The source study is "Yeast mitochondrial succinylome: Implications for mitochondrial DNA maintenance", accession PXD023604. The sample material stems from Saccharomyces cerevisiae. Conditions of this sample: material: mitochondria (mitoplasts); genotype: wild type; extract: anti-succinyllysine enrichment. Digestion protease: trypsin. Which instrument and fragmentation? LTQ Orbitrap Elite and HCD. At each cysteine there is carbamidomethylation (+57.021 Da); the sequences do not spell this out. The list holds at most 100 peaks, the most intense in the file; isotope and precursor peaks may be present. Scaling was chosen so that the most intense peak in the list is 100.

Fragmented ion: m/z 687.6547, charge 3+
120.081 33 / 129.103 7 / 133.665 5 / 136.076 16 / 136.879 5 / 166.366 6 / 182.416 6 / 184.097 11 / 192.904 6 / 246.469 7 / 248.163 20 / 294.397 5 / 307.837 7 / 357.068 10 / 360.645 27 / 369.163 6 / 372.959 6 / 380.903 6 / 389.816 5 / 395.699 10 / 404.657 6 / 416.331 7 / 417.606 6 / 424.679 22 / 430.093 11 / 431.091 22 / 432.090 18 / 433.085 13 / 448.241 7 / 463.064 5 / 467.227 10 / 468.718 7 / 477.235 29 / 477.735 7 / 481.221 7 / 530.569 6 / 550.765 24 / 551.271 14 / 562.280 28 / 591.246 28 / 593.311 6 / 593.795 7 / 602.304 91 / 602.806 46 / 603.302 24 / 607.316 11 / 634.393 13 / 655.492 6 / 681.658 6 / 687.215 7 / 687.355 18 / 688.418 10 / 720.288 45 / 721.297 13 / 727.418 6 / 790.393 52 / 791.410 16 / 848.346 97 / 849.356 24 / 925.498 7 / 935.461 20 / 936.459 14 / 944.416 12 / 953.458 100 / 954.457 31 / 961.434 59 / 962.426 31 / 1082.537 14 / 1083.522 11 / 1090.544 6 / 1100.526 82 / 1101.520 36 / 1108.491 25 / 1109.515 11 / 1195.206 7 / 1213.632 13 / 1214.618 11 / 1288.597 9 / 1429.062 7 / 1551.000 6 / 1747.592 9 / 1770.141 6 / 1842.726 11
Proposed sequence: KM[+15.9949]DEAEQLFYK[+100.0160]NAETK
Match probability: 0.99
Lower-ranked matches: none close
Mods: oxidation on M2 and succinylation on K11
Bond coverage: 9 of 15
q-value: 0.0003
Measured neutral mass: 2059.942 Da
Order not shown by the fragments: K1-A5, A13-E14, T15-K16
Peak annotations:
- 953.458: y7
- 848.346: b7
- 1100.526: y8
- 961.434: b8
- 790.393: y6
- 720.288: b6
- 1101.520: y8 isotope
- 120.081: imm. F
- 954.457: y7 isotope
- 477.235: y7++
- 591.246: b5
- 562.280: y5
- 360.645: b6++
- 1108.491: b9
- 849.356: b7 isotope
- 550.765: y8++
- 424.679: b7++
- 248.163: y2
- 935.461: y7-H2O
- 136.076: imm. Y
- 551.271: y8++ isotope
- 936.459: y7-H2O isotope
- 1082.537: y8-H2O
- 1213.632: y9
- 721.297: b6 isotope
- 944.416: b8-NH3
- 1083.522: y8-NH3
- 607.316: y9++
- 395.699: y6++
- 448.241: y4
- 477.735: y7++ isotope
- 481.221: b8++
- 129.103: y1-H2O
- 468.718: y7-NH3++
- 681.658: precursor-H2O+++